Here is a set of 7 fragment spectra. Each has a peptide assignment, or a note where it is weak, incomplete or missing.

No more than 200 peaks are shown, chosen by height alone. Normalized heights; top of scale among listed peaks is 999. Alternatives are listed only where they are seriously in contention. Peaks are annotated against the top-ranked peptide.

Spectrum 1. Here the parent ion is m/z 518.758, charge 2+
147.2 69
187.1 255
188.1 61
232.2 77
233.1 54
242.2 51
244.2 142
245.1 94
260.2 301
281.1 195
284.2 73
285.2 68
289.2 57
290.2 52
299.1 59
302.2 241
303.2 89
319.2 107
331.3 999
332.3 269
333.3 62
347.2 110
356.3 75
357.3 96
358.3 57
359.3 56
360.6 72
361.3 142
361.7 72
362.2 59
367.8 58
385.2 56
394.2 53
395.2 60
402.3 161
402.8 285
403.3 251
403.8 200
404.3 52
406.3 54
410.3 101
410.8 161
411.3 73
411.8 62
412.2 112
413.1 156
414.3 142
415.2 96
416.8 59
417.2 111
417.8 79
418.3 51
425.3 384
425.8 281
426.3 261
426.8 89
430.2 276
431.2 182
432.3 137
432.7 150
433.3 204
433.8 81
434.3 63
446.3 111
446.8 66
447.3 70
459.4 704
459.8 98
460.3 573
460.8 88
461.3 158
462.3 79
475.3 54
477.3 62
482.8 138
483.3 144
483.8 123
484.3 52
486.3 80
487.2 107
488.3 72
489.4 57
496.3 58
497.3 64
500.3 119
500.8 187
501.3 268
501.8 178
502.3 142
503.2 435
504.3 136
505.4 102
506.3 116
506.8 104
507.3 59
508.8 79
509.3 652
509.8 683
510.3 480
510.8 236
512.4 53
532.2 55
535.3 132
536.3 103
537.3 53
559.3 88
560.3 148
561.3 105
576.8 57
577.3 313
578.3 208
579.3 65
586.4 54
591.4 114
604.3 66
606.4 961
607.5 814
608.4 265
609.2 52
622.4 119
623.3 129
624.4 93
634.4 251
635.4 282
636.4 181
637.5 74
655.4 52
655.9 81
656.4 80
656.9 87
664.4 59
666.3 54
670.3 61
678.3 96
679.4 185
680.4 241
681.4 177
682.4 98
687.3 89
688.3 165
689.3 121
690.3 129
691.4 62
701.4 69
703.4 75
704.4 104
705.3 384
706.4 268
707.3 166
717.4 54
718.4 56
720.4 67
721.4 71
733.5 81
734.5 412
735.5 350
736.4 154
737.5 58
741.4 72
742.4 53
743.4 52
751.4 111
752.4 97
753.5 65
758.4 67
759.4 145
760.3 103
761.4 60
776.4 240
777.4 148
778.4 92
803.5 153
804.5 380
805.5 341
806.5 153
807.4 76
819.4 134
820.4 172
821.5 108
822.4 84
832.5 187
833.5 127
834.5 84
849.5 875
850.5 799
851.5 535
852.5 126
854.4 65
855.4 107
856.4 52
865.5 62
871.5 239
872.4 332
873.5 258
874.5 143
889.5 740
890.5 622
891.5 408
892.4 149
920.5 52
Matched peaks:
m/z 331.3: y3
m/z 606.4: y5
m/z 849.5: y7
m/z 889.5: b8
m/z 459.4: y4
m/z 509.3: precursor-18^2+
m/z 734.5: y6
m/z 425.3: y7^2+
m/z 705.3: b6
m/z 577.3: b5
m/z 260.2: y2
m/z 430.2: b4
m/z 187.1: b2
m/z 302.2: b3
m/z 776.4: b7
m/z 871.5: b8-18
m/z 688.3: b6-17
m/z 413.1: b4-17
m/z 560.3: b5-17
m/z 777.4: b7 isotope
m/z 759.4: b7-17
m/z 412.2: b4-18
m/z 687.3: b6-18
m/z 559.3: b5-18
m/z 284.2: b3-18
m/z 147.2: y1
m/z 758.4: b7-18
m/z 717.4: y6-17
m/z 242.2: y2-18
Rank 1: ADDQFQALK at M+1
Estimated confidence: firm, 99%
Modified residues: none
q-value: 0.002
Neutral mass: 1035.501 Da (M+1 peak)

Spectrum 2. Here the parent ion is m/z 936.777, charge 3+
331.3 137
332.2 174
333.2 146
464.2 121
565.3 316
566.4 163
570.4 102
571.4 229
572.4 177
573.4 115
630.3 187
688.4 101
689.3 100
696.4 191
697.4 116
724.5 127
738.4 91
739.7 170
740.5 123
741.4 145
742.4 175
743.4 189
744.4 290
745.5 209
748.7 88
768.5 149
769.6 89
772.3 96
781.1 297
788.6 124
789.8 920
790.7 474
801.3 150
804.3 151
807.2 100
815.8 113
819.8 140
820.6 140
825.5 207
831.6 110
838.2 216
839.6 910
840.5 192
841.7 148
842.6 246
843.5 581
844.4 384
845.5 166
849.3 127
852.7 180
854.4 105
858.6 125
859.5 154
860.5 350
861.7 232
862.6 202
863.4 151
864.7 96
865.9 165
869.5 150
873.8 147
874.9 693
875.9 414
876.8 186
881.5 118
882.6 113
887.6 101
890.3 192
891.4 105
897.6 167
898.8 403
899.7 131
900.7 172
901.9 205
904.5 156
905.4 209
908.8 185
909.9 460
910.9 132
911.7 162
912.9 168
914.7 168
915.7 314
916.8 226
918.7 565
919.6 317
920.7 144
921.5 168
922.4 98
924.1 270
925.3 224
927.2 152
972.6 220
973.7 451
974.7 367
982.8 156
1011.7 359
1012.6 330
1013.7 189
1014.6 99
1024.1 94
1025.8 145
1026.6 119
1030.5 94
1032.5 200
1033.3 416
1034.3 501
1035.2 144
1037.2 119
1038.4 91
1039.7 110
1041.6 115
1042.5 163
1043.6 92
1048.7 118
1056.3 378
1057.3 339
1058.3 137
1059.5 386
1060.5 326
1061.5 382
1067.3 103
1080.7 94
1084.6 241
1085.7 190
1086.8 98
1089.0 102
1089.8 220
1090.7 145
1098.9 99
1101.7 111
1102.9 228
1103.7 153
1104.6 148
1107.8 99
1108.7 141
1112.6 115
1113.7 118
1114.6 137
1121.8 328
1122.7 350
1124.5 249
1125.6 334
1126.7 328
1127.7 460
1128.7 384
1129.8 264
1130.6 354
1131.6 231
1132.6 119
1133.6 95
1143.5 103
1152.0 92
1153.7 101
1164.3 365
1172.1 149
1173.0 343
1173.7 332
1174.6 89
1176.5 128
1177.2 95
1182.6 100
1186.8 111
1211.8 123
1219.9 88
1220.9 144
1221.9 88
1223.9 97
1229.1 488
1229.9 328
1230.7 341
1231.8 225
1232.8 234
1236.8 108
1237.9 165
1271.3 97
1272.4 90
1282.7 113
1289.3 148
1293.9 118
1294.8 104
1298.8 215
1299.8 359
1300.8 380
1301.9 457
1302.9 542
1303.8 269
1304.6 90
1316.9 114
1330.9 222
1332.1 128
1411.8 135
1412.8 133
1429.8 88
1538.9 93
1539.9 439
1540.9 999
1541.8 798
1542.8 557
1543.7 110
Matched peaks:
m/z 789.8: b16^2+
m/z 839.6: b17^2+
m/z 874.9: b18^2+
m/z 843.5: y7
m/z 918.7: b19^2+
m/z 1302.9: b25^2+
m/z 898.8: y16^2+
m/z 1059.5: y9
m/z 844.4: y7 isotope
m/z 1061.5: y19^2+
m/z 1011.7: b11
m/z 1130.6: y10
m/z 1173.0: b23^2+
m/z 1060.5: y9 isotope
m/z 565.3: y5
m/z 1124.5: b12
m/z 842.6: y15^2+
m/z 1131.6: y10 isotope
m/z 1089.8: y20^2+
m/z 972.6: y8
m/z 696.4: y6
m/z 630.3: b7
m/z 897.6: b10
m/z 464.2: y4
m/z 1282.7: y24^2+
Rank 1: GGETGPMGPLNLPEQ(deam)VVASEFMTMEGK at M+1
Estimated confidence: tentative, 60%
Close rivals: GGETGPMGPLNLPEQVVASEFMTMEGK at M+2 [speculative, 20%]; GGETGPMGPLN(deam)LPEQVVASEFMTMEGK at M+1 [speculative, 10%]
Neutral mass: 2807.309 Da (M+1 peak)

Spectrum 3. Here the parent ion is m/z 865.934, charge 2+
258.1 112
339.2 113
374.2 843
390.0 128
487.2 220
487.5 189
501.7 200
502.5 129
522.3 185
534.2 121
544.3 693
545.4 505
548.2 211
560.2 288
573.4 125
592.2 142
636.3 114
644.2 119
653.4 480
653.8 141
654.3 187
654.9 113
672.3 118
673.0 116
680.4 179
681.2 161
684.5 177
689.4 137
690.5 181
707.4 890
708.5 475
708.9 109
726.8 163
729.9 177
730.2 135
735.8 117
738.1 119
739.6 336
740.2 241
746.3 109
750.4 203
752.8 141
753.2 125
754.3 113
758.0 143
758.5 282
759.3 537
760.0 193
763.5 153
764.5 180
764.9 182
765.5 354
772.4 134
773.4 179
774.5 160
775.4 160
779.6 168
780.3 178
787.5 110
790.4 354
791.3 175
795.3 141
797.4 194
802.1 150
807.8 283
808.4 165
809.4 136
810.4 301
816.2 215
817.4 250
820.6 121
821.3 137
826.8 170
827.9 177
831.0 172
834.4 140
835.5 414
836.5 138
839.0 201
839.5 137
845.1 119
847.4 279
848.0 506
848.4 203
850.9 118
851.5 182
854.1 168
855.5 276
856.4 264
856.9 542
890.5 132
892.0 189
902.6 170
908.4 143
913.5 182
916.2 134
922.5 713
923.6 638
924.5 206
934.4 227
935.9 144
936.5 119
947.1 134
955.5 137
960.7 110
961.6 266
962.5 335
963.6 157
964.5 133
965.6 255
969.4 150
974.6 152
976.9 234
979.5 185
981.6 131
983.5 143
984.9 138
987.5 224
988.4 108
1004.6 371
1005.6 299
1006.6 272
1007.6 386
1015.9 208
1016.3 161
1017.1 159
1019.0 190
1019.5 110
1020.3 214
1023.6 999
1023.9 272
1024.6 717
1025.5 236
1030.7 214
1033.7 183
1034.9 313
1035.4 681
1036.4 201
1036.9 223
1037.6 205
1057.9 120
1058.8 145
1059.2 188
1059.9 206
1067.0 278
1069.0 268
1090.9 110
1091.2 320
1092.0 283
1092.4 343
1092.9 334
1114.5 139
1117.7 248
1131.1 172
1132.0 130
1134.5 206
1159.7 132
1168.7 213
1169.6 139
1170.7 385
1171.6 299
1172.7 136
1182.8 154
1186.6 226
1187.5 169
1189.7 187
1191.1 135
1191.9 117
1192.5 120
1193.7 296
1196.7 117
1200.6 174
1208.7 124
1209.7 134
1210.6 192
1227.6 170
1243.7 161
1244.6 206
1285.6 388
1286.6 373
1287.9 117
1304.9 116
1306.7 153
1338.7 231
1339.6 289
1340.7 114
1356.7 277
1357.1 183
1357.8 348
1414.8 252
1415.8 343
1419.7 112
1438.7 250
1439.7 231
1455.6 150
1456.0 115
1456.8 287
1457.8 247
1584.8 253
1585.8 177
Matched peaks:
m/z 1023.6: y9
m/z 707.4: y6
m/z 374.2: y3
m/z 922.5: y8
m/z 544.3: y5
m/z 856.9: precursor-18^2+
m/z 708.5: y6 isotope
m/z 835.5: y7
m/z 1285.6: y11
m/z 1170.7: y10
m/z 1286.6: y11 isotope
m/z 790.4: b7-18
m/z 1171.6: y10 isotope
m/z 1339.6: b12-17
m/z 560.2: b5
m/z 1356.7: b12
m/z 1438.7: b13-17
m/z 1439.7: b13-17 isotope
m/z 1186.6: b10
m/z 791.3: b7-18 isotope
m/z 1187.5: b10 isotope
m/z 808.4: b7
m/z 836.5: y7 isotope
m/z 1340.7: b12-17 isotope
m/z 258.1: y2-17
Rank 1: TTIEDFTSQYGLVQK at M+1
Estimated confidence: firm, 99%
Modified residues: none
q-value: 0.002
Neutral mass: 1729.853 Da (M+1 peak)

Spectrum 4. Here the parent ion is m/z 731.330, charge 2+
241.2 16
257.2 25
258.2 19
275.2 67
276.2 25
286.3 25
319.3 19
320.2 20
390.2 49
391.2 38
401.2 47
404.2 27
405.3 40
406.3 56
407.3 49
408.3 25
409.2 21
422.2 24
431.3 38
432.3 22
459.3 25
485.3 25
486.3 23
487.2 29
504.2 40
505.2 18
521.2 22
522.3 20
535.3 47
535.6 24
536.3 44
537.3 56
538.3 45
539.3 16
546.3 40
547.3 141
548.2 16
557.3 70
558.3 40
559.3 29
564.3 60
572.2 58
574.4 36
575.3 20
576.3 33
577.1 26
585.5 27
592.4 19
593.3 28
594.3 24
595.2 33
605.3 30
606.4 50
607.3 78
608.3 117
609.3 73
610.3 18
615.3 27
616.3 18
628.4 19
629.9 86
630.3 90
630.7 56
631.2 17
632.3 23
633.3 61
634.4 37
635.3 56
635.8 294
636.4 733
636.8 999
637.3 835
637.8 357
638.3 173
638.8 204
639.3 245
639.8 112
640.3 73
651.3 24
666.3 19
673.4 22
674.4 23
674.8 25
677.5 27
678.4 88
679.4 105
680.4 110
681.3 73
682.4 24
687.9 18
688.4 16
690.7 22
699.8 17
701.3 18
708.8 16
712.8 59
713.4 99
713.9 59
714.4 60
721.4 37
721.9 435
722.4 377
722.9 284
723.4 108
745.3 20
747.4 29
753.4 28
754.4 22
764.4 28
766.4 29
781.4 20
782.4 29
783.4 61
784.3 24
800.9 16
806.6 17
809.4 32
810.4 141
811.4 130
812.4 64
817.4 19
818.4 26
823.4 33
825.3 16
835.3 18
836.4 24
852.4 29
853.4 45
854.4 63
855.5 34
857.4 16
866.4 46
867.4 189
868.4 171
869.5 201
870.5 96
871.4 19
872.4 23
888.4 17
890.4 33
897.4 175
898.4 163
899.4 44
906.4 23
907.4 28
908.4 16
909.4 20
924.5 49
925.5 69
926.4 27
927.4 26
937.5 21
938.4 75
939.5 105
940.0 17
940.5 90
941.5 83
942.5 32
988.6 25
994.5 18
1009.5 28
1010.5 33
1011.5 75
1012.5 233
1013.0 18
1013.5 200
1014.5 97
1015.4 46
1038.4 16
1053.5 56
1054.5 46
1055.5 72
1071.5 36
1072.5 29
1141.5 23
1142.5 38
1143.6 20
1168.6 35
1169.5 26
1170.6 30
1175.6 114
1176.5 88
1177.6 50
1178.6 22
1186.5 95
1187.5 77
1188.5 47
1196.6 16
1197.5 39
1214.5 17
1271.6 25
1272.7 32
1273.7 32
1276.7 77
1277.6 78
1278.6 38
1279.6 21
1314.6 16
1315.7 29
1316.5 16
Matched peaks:
m/z 721.9: precursor-18^2+
m/z 1012.5: y9
m/z 897.4: y8
m/z 638.3: y5
m/z 547.3: b5-17
m/z 810.4: y7
m/z 1175.6: y10
m/z 680.4: a7
m/z 1186.5: b11
m/z 1176.5: y10 isotope
m/z 629.9: y11-18^2+
m/z 1187.5: b11 isotope
m/z 275.2: y2
m/z 633.3: b6-18
m/z 564.3: b5
m/z 537.3: y4
m/z 1053.5: b10-18
m/z 390.2: y3
m/z 924.5: b9
m/z 1054.5: b10-18 isotope
m/z 546.3: b5-18
m/z 431.3: b4-18
m/z 1071.5: b10
m/z 823.4: b8
m/z 1072.5: b10 isotope
m/z 753.4: y6
m/z 286.3: b3
m/z 257.2: y2-18
m/z 651.3: b6
m/z 906.4: b9-18
m/z 548.2: b5-17 isotope
Rank 1: LATYDSGDTFDQK at M+1
Estimated confidence: firm, 99%
Modified residues: none
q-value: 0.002
Neutral mass: 1460.645 Da (M+1 peak)

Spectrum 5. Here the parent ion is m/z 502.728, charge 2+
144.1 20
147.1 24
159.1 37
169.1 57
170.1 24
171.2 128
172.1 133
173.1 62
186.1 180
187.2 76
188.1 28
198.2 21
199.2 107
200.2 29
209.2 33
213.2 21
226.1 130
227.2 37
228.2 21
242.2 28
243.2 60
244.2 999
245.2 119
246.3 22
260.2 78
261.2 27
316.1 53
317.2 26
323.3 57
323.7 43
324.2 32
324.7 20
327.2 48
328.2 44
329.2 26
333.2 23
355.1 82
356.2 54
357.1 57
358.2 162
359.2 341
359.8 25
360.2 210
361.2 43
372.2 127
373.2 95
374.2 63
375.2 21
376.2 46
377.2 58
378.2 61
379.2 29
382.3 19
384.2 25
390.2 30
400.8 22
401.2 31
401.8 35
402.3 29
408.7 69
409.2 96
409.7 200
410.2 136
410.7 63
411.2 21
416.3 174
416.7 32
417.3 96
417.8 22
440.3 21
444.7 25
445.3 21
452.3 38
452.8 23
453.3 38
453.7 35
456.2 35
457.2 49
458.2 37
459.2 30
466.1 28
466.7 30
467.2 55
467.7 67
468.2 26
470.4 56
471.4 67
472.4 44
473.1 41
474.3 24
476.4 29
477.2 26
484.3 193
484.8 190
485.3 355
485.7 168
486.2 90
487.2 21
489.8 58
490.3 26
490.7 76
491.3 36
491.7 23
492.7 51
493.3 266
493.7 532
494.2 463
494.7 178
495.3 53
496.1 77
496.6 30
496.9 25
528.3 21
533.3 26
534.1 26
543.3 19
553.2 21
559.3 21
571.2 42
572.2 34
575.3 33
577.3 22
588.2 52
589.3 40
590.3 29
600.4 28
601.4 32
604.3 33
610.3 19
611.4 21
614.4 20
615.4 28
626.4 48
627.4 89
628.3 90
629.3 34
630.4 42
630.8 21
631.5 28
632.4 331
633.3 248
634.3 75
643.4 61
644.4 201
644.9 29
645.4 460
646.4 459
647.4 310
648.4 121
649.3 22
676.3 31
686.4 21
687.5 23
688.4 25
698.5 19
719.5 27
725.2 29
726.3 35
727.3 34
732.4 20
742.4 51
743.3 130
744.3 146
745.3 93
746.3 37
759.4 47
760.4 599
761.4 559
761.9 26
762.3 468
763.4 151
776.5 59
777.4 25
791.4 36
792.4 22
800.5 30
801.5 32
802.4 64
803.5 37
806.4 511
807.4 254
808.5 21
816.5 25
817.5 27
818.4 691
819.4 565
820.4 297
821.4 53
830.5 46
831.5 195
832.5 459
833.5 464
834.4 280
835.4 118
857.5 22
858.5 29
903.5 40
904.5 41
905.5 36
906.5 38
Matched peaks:
m/z 244.2: y2
m/z 818.4: y7
m/z 760.4: b7
m/z 645.4: b6
m/z 359.2: y3
m/z 632.4: y6
m/z 493.3: precursor-18^2+
m/z 484.3: b4-17
m/z 186.1: b2
m/z 416.3: y4
m/z 226.1: y2-18
m/z 743.3: b7-17
m/z 372.2: b3
m/z 628.3: b6-17
m/z 627.4: b6-18
m/z 355.1: b3-17
m/z 169.1: b2-17
m/z 629.3: b6-17 isotope
m/z 857.5: b8
m/z 614.4: y6-18
Rank 1: ANWESGDPK at M+1
Estimated confidence: firm, 98%
Modified residues: none
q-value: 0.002
Neutral mass: 1003.441 Da (M+1 peak)

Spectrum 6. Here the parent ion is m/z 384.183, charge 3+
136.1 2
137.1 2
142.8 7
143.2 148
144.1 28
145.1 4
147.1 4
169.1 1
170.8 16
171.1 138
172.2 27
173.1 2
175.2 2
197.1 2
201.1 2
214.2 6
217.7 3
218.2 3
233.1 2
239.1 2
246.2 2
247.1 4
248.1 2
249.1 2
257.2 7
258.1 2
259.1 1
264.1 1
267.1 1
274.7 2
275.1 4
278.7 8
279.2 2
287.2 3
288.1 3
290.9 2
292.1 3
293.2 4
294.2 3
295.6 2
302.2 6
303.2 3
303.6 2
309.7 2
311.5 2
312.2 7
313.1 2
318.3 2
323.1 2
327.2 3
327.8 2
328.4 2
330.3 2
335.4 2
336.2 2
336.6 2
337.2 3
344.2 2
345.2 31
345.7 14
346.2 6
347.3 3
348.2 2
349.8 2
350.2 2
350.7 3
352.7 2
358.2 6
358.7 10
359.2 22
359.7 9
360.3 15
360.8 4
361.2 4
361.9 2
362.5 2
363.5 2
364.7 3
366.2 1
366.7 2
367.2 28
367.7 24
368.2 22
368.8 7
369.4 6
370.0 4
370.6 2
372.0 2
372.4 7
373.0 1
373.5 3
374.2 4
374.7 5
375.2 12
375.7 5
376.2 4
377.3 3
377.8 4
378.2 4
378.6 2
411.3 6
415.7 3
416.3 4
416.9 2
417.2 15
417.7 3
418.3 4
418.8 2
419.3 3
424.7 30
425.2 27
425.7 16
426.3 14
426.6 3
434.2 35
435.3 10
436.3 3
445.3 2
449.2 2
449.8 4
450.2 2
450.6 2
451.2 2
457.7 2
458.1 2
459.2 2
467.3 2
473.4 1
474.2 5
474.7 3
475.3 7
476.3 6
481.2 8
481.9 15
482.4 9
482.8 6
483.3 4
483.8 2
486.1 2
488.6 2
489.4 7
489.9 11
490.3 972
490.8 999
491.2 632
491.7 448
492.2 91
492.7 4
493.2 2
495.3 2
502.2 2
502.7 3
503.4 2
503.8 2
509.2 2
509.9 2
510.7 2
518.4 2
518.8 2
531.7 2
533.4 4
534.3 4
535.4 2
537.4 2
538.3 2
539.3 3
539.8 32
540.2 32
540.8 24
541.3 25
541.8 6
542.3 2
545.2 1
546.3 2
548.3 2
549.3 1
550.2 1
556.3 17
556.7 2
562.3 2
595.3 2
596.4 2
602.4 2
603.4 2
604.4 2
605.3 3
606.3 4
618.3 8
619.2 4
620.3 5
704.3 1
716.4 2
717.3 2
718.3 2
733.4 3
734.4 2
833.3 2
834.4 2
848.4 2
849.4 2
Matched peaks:
m/z 490.3: y8^2+
m/z 143.2: a2
m/z 171.1: b2
m/z 540.2: y9^2+
Rank 1: AVMDQGYTHK at M+1
Estimated confidence: fair, 80%
Neutral mass: 1149.527 Da (M+1 peak)

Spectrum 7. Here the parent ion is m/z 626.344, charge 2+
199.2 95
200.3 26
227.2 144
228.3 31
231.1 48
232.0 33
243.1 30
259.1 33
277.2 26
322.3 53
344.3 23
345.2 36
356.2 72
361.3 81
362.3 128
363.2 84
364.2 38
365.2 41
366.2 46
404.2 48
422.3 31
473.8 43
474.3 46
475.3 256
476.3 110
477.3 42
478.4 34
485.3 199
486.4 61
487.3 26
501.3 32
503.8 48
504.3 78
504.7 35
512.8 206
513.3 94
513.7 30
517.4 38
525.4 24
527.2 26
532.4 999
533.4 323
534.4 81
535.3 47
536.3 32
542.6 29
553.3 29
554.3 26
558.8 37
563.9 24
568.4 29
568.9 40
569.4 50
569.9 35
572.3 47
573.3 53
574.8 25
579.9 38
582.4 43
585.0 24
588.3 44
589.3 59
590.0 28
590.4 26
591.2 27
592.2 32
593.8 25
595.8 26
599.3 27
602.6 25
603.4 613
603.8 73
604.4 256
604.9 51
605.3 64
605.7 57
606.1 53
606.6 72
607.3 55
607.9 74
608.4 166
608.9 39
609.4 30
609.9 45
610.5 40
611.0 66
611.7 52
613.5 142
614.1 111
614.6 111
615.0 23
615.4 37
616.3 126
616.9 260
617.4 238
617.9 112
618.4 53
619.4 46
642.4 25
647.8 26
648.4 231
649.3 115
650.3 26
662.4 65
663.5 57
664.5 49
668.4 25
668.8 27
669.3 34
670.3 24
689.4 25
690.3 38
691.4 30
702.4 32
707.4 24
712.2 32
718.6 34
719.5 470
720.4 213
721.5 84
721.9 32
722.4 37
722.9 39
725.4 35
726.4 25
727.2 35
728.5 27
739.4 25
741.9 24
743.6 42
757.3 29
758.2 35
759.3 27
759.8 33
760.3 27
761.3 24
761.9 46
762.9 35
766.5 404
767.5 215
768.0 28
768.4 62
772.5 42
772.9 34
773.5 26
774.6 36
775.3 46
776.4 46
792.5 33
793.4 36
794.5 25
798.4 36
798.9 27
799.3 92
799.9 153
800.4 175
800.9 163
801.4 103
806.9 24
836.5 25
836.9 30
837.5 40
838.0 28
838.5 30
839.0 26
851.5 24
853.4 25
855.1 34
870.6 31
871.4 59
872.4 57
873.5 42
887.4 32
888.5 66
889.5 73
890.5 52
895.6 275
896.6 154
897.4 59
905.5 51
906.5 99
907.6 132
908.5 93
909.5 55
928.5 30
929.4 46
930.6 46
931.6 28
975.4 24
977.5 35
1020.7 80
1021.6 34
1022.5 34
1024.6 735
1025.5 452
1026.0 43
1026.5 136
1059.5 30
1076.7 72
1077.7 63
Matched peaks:
m/z 532.4: y4
m/z 1024.6: y8
m/z 603.4: y5
m/z 719.5: b6
m/z 1025.5: y8 isotope
m/z 766.5: y6
m/z 533.4: y4 isotope
m/z 895.6: y7
m/z 616.9: precursor-18^2+
m/z 648.4: b5
m/z 767.5: y6 isotope
m/z 720.4: b6 isotope
m/z 512.8: y8^2+
m/z 485.3: b4
m/z 896.6: y7 isotope
m/z 227.2: b2
m/z 649.3: b5 isotope
m/z 199.2: a2
m/z 1076.7: b9
m/z 486.4: b4 isotope
m/z 322.3: y2
Rank 1: LIEEYAPLFR at M+1
Estimated confidence: firm, 99%
Modified residues: none
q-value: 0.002
Neutral mass: 1250.673 Da (M+1 peak)

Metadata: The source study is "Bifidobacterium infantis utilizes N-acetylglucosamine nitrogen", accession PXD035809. The study covers Bifidobacterium longum subsp. infantis and Bifidobacterium longum subsp. infantis ATCC 15697 = JCM 1222 = DSM 20088. The study tests whether Bifidobacterium longum subsp. infantis can use the nitrogen in N-acetylglucosamine (NAG), an amino sugar residue of human milk oligosaccharides, as a nitrogen source. The type strain was grown in modified MRS with complex nitrogen, L-cysteine only, or L-cysteine plus NAG, in triplicate. Some cultures carried 15N-labeled NAG or 15N-labeled L-cysteine so that incorporation into the proteome could be tracked and compared. Recorded for this sample: strain: ATCC 15697 (UMA 272); material: cells; medium: modified MRS with L-cysteine 0.03% and N-acetylglucosamine 2%; treatment: 15N-labeled N-acetylglucosamine; time: mid-exponential phase. Protein cleavage by trypsin. What were the spectra measured on? Orbitrap Fusion. Fragment masses are of low resolution, good to about 0.5 m/z.